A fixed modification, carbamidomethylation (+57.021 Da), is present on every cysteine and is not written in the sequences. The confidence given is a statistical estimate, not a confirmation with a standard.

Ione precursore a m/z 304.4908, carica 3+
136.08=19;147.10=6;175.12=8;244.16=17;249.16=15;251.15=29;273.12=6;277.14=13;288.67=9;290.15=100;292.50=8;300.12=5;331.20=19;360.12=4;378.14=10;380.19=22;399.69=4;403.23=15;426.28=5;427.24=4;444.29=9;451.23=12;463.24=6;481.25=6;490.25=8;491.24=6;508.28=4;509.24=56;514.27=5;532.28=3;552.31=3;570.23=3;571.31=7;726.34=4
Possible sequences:
1. LHEEIDR, 0.99
Calculated monoisotopic mass: 910.4508 Da; Precursor mass error: -0.3 ppm; Intensity explained: 57%; Bonds covered: 6 of 6; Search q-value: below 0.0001; Source protein: Cytochrome P450 2E1 (Cyp2e1, Q05421); Organism: Mus musculus; Stretches of unproven order: none
Annotated peaks: 175.12 = y1+, 251.15 = b2+, 273.12 = y2-NH3+, 290.15 = y2+, 380.19 = b3+, 399.69 = y6++, 403.23 = y3+, 491.24 = b4-H2O+, 509.24 = b4+, 514.27 = y4-H2O+, 532.28 = y4+

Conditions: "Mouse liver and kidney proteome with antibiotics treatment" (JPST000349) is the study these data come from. Organism of origin: Mus musculus. Protease for the digest: trypsin. Analysis was carried out on TripleTOF 5600.